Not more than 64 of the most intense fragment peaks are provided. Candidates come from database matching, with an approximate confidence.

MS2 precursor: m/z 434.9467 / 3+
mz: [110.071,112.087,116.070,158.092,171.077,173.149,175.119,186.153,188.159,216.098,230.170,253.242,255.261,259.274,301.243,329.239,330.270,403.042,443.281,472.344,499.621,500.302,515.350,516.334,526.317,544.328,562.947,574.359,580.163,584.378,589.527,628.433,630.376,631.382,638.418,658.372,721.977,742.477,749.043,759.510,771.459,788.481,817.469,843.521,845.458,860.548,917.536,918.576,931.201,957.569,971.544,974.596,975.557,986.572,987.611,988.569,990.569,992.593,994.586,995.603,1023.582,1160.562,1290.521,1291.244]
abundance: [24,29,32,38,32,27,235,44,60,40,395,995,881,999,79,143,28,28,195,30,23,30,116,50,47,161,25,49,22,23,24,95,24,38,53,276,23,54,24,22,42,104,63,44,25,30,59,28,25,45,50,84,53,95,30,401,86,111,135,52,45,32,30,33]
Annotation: 230.170 = cleaved tag, 658.372 = b4, 175.119 = y1, 443.281 = b2, 544.328 = b3, 329.239 = b1, 515.350 = y2-NH3, 628.433 = y3-NH3, 974.596 = y6, 301.243 = a1, 742.477 = y4-NH3, 516.334 = a3, 526.317 = b3-H2O, 957.569 = y6-NH3, 843.521 = y5-NH3, 771.459 = b5, 158.092 = y1-NH3, 860.548 = y5, 112.087 = imm(R-NH3), 630.376 = a4, 759.510 = y4
Match: [TMT6plex]-VNTNLK[TMT6plex]R
Estimated confidence: 99%
Chemical formula: C51[13C]8H105N15[15N]2O15; Precursor error: -0.2 ppm; Backbone bonds with an ion: 6 of 6; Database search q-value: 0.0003; Source protein: Rootletin (MGAL_10B030738, A0A8B6DTX0); Organism: Mytilus galloprovincialis

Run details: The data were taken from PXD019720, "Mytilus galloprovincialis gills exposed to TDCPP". Sample species: Mytilus galloprovincialis. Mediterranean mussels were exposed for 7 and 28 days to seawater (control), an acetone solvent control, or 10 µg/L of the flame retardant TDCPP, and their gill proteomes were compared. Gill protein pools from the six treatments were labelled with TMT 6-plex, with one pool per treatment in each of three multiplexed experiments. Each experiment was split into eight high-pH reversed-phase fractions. Sample conditions: run type: fraction series; material: gills; mixed conditions: control, solvent control (acetone) and TDCPP 10 µg/L at 7 and 28 days; extract: high pH reversed-phase peptide fraction; fraction: fraction 8. Peptides were produced with trypsin as the protease. Instrument used: LTQ Orbitrap Elite.